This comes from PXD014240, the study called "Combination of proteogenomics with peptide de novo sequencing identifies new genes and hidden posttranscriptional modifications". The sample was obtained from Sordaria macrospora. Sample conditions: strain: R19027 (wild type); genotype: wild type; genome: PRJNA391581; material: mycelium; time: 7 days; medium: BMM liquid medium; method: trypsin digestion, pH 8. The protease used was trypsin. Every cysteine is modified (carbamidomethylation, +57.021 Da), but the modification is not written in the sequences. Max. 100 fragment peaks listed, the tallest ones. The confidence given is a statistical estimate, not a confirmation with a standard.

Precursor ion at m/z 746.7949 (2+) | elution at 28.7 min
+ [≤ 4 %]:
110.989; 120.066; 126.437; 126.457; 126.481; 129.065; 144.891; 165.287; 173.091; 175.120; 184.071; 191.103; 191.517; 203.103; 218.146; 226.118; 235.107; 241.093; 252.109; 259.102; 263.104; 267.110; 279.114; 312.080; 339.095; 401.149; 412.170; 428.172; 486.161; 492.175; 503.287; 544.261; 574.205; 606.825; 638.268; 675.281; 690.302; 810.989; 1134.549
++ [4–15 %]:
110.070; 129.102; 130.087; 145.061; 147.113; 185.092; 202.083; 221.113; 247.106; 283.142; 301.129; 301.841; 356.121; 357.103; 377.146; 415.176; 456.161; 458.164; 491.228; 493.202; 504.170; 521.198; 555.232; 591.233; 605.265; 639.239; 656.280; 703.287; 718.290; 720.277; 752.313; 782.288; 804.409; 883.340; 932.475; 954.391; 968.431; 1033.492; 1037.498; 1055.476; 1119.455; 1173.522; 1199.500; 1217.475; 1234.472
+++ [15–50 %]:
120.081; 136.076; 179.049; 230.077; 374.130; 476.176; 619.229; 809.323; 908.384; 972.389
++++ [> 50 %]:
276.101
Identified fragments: immonium H 110.070, immonium F 120.081, immonium Y 136.076, b2 145.061, y2-18 173.091, y2 191.103, b3-18 241.093, b3 259.102, b4-18 356.121, b4-17 357.103, b4 374.130, int(NDF) 377.146, y4 491.228, a5 493.202, b5-17 504.170, b5 521.198, y5 605.265, y12(2+) 718.290, y6 752.313, y7 809.323, y8-64 908.384, y8-18 954.391, y8 972.389, y9 1119.455, y10-17 1217.475, y10 1234.472
Plausible peptides:
  GSNDFYGM(+15.99)NHYTA (99%)
Precursor error: +1.8 ppm
Share of listed intensity explained: 37%
Protein: beta-glucosidase (SMACR_02293, A0A8S8ZHS7)
Protein's organism: Sordaria macrospora
Precursor neutral mass: 1491.575 Da
Peptide ends: one end was not made by the enzyme
Stretches of unproven order: H10-Y11, T12-A13